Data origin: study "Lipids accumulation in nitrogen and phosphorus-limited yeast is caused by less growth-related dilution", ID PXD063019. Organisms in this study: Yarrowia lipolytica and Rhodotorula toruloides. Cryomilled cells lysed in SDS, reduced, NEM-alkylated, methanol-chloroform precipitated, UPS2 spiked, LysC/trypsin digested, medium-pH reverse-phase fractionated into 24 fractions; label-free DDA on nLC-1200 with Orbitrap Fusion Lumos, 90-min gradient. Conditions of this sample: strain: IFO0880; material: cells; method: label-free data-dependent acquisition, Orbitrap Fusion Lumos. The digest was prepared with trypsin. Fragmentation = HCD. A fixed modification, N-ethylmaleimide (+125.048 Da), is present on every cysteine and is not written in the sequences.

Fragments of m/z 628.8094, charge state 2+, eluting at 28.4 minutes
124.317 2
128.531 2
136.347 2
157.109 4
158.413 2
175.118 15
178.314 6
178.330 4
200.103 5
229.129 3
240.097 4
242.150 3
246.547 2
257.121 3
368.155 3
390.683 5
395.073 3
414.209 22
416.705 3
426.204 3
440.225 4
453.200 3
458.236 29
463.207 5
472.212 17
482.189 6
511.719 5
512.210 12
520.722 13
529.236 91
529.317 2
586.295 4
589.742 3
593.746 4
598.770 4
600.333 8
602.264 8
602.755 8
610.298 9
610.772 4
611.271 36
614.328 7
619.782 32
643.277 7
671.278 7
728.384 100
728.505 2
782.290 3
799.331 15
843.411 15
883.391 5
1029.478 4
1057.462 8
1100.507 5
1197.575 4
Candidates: {"RAADDPWAQAR": "99%"}
PTMs: none | Formula: C53H81N19O17 | Calculated mass: 1255.6058 Da | Error: -1.2 ppm | Explained intensity: 47% | Bonds covered: 5 of 10 | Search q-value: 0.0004 | From protein: BY PROTMAP: gi|472586126|gb|EMS23654.1| Legume-like lectin [Rhodosporidium toruloides NP11] gi|647397790|emb|CDR41054.1| RHTO0S05e11254g1_1 [Rhodosporidium toruloides] (FGENESH: predicted gene_12.327, A0A0K3CSZ4) | Organism: Rhodotorula toruloides | Measured neutral mass: 1255.604 Da | Order not shown by the fragments: A3-D4, P6-A10
Fragment ions: 157.11 y1-H2O+; 175.12 y1+; 200.10 AQ internal; 229.13 y2-NH3+; 414.21 b4+; 512.21 b5-NH3+; 529.24 b5+; 728.38 y6+; 843.41 y7+; 1029.48 y9+; 1100.51 y10+